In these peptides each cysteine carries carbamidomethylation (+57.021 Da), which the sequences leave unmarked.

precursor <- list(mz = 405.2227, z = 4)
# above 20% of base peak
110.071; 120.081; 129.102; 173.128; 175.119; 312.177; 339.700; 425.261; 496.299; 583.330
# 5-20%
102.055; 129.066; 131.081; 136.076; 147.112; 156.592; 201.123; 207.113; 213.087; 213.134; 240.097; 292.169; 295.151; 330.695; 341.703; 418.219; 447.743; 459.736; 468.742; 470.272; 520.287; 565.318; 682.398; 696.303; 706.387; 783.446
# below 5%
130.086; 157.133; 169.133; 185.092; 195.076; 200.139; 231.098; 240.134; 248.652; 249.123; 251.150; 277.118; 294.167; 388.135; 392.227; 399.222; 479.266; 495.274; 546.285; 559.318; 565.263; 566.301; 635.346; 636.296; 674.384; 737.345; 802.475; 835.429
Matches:
- AKKGSSFQ[+0.9840]TVSALHR (prob. 0.98)
Modified residues: deamidation on Q8
Monoisotopic mass: 1616.8635 Da
Precursor mass error: -1.1 ppm
Matched intensity: 68%
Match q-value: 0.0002
From protein: Myosin-7 (MYH7, P12883)
Precursor neutral mass: 1616.862 Da
Order not shown by the fragments: A1-K2, K3-S6
Explained peaks: 583.33 y5 | 120.08 F immonium | 175.12 y1 | 312.18 y2 | 425.26 y3 | 496.30 y4 | 173.13 int TV-CO | 110.07 H immonium | 292.17 y5^2+ | 682.40 y6 | 468.74 b9^2+ | 459.74 b9-H2O^2+ | 213.09 int Q[+0.9840]T-H2O | 201.12 int TV | 447.74 y8-H2O^2+ | 783.45 y7 | 213.13 y3^2+ | 565.32 y5-H2O | 156.59 y2^2+ | 418.22 b8^2+ | 341.70 y6^2+ | 295.15 y2-NH3 | 706.39 b7 | 249.12 int FQ[+0.9840]-CO | 392.23 y7^2+ | 231.10 int Q[+0.9840]T | 566.30 y5-NH3 | 559.32 b6 | 835.43 b8 | 200.14 b2 | 277.12 int FQ[+0.9840] | 248.65 y4^2+ | 251.15 int LH | 294.17 y2-H2O

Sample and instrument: The sample is from Homo sapiens. Sample details: material: right atrium biopsy; clinical group: mitral valve regurgitation; fraction: 5. Digestion protease: trypsin. MS2 spectra: HCD, acquired on Q Exactive.